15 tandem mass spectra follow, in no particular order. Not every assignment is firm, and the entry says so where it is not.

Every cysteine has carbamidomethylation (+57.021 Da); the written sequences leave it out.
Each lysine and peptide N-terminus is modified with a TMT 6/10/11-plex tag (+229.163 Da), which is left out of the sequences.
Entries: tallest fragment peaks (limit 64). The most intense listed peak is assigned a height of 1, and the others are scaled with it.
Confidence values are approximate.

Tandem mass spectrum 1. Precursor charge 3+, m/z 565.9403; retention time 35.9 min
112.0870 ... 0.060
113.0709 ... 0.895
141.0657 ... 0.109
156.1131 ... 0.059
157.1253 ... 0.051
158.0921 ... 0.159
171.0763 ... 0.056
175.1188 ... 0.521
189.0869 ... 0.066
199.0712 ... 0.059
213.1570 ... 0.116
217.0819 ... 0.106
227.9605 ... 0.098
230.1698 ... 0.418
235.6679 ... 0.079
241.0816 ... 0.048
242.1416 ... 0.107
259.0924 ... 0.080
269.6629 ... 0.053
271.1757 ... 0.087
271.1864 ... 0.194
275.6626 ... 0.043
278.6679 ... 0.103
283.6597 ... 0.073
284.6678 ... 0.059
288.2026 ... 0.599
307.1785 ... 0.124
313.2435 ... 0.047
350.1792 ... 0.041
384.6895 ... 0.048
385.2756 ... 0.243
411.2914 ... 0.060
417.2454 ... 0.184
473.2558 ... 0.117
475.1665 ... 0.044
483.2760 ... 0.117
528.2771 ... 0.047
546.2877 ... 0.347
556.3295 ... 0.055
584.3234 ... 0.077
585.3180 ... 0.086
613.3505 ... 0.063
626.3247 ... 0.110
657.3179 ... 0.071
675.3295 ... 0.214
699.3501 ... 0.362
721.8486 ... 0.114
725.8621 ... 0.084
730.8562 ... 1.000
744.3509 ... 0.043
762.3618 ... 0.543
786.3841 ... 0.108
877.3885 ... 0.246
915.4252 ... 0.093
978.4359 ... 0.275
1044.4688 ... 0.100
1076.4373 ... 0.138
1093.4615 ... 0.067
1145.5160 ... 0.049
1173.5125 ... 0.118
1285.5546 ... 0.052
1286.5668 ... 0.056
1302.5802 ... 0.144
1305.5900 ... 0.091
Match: not identified

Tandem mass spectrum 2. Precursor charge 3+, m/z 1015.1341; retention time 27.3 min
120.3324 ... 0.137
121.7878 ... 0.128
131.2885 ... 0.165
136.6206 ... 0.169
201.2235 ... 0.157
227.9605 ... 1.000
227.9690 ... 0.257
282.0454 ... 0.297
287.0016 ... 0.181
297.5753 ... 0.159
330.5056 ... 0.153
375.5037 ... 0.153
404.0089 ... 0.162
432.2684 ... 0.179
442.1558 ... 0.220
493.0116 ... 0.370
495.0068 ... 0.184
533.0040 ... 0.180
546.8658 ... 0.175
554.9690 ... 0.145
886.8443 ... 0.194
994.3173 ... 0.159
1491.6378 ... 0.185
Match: no confident match

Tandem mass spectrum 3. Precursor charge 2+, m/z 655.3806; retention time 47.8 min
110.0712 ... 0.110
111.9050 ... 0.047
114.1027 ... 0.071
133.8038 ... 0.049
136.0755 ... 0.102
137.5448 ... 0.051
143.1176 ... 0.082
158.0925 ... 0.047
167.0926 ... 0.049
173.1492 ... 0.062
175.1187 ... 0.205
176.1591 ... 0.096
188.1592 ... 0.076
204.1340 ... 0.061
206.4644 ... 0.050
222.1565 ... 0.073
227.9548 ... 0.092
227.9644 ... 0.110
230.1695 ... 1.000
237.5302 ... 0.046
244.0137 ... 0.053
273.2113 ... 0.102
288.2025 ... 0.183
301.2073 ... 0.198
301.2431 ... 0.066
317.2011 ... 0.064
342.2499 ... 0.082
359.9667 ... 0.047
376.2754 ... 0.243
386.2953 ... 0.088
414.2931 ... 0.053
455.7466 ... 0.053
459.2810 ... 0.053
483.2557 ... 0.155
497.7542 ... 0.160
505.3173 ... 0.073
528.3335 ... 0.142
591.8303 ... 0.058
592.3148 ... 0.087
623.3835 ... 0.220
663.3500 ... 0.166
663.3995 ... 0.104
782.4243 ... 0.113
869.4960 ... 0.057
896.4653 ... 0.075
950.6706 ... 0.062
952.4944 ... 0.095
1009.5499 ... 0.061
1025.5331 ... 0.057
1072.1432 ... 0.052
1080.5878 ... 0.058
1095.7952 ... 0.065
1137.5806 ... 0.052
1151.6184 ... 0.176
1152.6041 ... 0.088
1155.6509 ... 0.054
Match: ALNYNEK, probability 0.70
Peak assignments:
y1 376.2754
y2 505.3173
y4 782.4243
y5 896.4653
y6 1009.5499
b1 301.2073
b2 414.2931
b3 528.3335
a1 273.2113
a2 386.2953
imm Y 136.0755
whole tag 230.1695

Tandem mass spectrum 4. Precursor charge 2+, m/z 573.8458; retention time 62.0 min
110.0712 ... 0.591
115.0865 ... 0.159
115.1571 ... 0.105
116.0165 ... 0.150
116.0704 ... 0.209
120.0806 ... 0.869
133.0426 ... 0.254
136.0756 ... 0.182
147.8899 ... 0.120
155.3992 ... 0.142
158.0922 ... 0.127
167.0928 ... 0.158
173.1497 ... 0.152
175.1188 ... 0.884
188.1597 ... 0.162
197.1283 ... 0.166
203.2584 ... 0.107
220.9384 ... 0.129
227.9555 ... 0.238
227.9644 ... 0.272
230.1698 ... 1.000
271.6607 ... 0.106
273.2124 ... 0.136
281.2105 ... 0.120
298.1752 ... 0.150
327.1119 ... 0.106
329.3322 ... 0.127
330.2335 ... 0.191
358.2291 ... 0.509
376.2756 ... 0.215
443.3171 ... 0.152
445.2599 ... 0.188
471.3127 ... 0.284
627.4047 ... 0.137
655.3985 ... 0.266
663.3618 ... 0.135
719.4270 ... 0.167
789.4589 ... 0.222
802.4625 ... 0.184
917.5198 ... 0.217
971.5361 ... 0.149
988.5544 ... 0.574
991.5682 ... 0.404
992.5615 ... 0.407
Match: QSPIFGIR, probability 0.70
Peak assignments:
y1 175.1188
y7 789.4589
b1 358.2291
b2 445.2599
b4 655.3985
b5 802.4625
y1-NH3 158.0922
a1 330.2335
a4 627.4047
int. SPI 298.1752
imm F 120.0806
whole tag 230.1698

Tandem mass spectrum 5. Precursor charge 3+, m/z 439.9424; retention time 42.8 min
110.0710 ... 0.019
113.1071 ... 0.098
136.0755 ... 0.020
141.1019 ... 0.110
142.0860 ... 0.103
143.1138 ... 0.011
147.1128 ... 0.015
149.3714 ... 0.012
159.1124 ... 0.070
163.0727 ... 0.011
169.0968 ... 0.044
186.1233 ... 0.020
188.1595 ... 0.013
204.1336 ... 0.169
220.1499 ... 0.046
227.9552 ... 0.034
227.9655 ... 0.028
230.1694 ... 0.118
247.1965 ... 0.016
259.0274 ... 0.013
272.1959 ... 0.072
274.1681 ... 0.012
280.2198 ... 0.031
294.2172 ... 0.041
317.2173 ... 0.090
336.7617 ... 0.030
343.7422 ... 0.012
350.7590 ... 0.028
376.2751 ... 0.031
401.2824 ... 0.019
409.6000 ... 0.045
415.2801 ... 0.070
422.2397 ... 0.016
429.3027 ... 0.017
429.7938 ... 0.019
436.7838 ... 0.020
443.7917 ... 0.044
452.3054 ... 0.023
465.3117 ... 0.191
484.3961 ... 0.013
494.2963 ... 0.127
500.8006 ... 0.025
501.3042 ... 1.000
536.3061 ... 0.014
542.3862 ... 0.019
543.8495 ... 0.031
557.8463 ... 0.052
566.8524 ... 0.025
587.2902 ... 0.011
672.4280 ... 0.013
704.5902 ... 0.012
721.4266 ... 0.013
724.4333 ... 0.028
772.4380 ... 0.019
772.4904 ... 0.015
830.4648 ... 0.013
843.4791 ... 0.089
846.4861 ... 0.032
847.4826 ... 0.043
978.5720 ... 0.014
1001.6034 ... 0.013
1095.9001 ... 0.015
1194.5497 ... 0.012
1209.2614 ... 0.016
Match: no reliable match

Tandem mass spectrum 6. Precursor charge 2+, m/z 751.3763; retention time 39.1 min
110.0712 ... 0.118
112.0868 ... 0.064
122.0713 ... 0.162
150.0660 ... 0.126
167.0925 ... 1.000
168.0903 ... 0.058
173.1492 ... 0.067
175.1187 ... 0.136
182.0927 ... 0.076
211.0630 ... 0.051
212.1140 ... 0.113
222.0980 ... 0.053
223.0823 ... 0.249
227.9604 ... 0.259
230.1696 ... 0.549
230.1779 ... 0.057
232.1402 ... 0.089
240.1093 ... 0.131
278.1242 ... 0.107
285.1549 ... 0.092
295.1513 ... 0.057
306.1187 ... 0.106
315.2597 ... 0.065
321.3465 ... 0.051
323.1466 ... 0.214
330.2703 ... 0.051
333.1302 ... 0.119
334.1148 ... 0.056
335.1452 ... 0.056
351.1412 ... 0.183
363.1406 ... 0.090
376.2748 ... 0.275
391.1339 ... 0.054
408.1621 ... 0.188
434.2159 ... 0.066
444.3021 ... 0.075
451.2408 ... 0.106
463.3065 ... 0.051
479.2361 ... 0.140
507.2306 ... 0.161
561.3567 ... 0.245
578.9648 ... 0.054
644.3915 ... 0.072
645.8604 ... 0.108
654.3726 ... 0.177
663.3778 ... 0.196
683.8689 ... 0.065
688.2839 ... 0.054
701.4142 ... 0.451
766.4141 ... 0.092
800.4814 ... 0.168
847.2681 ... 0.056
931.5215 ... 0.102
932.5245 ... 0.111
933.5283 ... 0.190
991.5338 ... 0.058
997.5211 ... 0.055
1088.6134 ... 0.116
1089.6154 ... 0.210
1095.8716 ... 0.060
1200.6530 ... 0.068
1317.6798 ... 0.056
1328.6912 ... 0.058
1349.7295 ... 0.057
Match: no confident match

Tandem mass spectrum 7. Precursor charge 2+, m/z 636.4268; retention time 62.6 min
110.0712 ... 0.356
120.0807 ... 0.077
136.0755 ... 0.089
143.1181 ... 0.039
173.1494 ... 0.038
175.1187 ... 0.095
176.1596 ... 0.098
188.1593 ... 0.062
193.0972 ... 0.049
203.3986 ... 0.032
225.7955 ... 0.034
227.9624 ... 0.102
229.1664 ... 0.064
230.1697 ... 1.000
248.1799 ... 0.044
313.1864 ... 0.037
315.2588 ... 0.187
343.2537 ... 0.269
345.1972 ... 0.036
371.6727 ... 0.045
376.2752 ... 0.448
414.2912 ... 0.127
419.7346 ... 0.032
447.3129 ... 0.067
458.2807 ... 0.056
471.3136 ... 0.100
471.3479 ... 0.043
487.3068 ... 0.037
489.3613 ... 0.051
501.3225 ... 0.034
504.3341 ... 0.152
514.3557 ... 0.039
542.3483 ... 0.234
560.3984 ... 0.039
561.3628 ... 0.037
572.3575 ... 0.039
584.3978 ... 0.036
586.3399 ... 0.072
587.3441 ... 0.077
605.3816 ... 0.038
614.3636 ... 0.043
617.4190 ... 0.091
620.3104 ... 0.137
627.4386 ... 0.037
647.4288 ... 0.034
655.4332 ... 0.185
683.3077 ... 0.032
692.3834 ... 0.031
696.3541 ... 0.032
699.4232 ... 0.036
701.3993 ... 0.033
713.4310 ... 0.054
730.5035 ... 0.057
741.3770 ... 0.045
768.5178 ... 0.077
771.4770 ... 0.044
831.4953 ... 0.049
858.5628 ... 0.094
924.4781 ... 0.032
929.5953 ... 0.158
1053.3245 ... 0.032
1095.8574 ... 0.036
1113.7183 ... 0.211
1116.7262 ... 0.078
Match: LAGAIIQK, probability 0.95
Peak assignments:
y1 376.2752
y2 504.3341
y3 617.4190
y4 730.5035
y6 858.5628
y7 929.5953
b1 343.2537
b2 414.2912
b3 471.3136
b4 542.3483
b5 655.4332
b6 768.5178
y2-NH3 487.3068
a1 315.2588
a4 514.3557
a5 627.4386
int. AGAI 313.1864
whole tag 230.1697

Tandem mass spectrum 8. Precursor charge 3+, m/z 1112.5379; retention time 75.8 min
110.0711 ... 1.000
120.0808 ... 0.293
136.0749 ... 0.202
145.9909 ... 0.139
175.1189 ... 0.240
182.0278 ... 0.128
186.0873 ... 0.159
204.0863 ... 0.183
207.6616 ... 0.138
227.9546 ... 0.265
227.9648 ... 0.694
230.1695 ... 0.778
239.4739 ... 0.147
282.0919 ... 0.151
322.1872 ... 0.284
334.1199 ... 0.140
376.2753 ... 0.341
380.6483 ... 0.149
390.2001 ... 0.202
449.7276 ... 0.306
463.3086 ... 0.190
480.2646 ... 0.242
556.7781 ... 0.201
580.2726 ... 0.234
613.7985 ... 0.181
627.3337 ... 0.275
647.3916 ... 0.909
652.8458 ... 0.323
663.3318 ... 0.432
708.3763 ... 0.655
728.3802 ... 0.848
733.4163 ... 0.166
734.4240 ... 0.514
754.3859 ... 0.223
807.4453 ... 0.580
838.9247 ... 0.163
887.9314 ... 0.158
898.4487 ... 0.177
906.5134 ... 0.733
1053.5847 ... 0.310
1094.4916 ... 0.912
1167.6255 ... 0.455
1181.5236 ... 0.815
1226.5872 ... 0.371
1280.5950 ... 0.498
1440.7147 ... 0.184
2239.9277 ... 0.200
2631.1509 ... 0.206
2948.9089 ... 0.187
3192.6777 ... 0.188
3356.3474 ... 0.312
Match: TYVDVVFNHMAADGGTYGTGGSTASPSSK, probability 0.90
Peak assignments:
y1 376.2753
y2 463.3086
y4 647.3916
y5 734.4240
b4 708.3763
b5 807.4453
b6 906.5134
b7 1053.5847
b8 1167.6255
b9^2+ 652.8458
imm H 110.0711
imm F 120.0808
imm Y 136.0749
whole tag 230.1695

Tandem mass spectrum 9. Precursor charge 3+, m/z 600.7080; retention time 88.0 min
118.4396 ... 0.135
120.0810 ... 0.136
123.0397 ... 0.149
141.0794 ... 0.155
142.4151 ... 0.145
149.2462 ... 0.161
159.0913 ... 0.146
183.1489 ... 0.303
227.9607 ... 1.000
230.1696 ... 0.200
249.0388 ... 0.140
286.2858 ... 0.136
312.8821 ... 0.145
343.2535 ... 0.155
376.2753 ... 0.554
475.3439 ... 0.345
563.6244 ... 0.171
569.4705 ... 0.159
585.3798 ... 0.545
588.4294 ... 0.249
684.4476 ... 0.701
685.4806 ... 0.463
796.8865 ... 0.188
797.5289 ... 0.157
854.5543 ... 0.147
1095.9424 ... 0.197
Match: none found

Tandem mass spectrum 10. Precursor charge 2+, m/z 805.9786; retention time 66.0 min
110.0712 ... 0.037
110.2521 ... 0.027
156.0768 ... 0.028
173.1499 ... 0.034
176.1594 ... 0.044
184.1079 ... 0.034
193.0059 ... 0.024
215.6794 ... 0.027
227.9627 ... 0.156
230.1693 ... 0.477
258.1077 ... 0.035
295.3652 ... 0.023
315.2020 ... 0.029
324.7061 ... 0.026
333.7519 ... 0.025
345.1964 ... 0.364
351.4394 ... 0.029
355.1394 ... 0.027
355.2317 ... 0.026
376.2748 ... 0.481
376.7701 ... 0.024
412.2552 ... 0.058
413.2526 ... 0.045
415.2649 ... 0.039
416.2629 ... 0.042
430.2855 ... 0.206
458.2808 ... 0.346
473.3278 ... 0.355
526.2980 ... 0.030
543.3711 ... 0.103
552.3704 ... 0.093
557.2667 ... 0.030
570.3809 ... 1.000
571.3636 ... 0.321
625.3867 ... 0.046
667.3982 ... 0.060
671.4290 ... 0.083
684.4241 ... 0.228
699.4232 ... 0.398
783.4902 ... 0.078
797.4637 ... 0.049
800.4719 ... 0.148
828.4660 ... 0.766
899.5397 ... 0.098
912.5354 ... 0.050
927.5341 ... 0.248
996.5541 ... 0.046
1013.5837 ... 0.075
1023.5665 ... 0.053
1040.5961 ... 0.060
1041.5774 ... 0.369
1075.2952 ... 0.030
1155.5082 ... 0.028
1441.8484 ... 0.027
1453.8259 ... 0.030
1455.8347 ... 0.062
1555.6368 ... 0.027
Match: no peptide assigned

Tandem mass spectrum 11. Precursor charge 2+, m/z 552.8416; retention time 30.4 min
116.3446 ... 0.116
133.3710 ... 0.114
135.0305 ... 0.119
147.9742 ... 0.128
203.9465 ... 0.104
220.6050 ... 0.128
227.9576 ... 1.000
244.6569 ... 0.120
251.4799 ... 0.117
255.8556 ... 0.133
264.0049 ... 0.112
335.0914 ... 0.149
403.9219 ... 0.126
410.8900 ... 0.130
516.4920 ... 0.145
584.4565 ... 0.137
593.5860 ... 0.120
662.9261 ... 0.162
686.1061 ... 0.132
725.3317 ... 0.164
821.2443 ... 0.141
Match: not identified

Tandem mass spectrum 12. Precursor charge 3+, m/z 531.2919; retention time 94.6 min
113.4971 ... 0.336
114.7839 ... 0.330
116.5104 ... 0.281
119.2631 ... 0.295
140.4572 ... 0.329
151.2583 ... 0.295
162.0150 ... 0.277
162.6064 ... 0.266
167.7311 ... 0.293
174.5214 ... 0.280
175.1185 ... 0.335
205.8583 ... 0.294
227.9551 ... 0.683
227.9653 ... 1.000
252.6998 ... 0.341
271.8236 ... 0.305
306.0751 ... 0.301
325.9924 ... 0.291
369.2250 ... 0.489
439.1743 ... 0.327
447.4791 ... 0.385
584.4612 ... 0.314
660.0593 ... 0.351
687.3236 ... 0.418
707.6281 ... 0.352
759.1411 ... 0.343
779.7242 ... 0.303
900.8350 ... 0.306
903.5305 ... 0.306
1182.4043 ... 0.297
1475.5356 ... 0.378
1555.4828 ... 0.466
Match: unidentified

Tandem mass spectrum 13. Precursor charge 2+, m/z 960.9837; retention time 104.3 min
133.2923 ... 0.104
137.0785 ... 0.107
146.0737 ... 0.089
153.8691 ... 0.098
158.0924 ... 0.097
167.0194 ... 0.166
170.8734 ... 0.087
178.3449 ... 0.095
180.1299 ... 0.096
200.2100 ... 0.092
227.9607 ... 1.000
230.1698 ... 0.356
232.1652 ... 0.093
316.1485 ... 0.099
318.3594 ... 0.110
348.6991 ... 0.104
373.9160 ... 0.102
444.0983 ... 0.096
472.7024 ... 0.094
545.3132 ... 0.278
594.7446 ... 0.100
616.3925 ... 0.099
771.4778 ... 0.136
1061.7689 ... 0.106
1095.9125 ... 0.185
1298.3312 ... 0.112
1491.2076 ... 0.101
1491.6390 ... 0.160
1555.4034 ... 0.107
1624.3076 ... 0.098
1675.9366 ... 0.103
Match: not identified

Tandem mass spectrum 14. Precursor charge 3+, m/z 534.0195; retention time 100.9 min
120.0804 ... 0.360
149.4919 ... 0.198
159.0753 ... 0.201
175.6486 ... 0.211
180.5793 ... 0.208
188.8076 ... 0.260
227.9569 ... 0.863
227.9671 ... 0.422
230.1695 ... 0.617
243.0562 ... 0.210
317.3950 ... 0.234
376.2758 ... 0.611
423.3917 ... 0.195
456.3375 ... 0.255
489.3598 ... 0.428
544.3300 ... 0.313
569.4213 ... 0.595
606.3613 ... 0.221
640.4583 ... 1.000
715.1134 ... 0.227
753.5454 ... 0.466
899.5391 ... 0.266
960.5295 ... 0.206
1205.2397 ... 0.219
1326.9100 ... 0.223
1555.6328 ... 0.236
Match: LLIALLQETK, probability 0.90
Peak assignments:
y1 376.2758
y3 606.3613
b2 456.3375
b3 569.4213
b4 640.4583
b5 753.5454
whole tag 230.1695

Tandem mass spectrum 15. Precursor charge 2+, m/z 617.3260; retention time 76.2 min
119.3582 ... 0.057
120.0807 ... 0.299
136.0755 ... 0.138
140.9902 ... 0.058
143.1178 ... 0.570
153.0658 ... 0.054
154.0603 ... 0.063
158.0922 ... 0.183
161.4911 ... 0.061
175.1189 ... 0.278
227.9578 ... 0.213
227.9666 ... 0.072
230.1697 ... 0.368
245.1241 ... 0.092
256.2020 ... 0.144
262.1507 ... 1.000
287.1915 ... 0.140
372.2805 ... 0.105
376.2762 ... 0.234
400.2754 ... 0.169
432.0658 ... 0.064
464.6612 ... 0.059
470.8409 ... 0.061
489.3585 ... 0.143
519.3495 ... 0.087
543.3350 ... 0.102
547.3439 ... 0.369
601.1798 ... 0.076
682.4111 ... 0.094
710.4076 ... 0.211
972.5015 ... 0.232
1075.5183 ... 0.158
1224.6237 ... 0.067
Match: GLFYFDSR, probability 0.90
Peak assignments:
y1 175.1189
y2 262.1507
b1 287.1915
b2 400.2754
b3 547.3439
b4 710.4076
b6 972.5015
y1-NH3 158.0922
y2-NH3 245.1241
a2 372.2805
a3 519.3495
a4 682.4111
imm F 120.0807
imm Y 136.0755
whole tag 230.1697

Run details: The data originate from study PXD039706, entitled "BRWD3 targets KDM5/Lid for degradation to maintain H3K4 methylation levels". The origin of the sample is Drosophila melanogaster. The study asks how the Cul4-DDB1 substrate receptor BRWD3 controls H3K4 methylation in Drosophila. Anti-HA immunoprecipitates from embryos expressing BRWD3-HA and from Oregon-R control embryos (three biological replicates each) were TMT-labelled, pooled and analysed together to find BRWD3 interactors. Sample conditions: material: embryos; time: 18-24 h after egg laying; extract: anti-HA immunoprecipitation; mixed conditions: BRWD3-HA IP and Oregon-R control IP, 3 replicates each. The digestion used trypsin. Acquisition details: instrument Orbitrap Fusion, fragmentation HCD.